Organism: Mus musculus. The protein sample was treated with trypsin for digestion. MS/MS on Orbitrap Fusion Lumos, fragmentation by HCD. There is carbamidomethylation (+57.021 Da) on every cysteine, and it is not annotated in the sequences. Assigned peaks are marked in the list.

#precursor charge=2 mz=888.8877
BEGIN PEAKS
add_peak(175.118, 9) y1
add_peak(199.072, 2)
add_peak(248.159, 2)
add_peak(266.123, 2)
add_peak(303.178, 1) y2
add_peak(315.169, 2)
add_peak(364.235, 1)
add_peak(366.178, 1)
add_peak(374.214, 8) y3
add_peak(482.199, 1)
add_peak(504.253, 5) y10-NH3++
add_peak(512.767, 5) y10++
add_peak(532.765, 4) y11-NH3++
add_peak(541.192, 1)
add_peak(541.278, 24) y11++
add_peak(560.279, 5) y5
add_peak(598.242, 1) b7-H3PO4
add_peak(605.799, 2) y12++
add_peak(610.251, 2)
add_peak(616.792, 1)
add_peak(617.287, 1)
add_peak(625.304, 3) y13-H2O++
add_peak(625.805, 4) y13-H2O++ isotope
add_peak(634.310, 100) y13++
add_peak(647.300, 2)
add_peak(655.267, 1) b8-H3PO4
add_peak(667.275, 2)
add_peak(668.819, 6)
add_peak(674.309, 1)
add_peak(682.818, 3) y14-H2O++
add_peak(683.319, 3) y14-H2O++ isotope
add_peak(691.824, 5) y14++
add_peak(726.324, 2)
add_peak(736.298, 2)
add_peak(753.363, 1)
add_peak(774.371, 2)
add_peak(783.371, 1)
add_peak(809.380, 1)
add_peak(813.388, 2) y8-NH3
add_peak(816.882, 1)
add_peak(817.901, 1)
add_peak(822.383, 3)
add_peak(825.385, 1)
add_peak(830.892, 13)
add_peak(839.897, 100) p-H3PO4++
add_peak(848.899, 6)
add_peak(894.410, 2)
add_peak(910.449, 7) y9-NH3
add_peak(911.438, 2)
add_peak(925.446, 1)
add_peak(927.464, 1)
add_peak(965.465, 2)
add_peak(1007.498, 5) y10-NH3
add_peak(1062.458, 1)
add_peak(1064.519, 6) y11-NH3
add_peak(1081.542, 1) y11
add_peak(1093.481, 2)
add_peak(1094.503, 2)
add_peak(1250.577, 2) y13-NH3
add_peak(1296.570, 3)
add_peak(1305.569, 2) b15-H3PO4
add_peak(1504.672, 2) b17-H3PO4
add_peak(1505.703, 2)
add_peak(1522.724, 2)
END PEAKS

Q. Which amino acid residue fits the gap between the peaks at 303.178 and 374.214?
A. Delta = 71.036; match: alanine (A) (residue mass 71.037).

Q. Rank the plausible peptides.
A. GGLS(+79.97)DGEGPPGGRGEAQR
P(correct): 0.99

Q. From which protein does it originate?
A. Synaptic vesicle glycoprotein 2A (Sv2a, Q9JIS5), residues 124 to 141.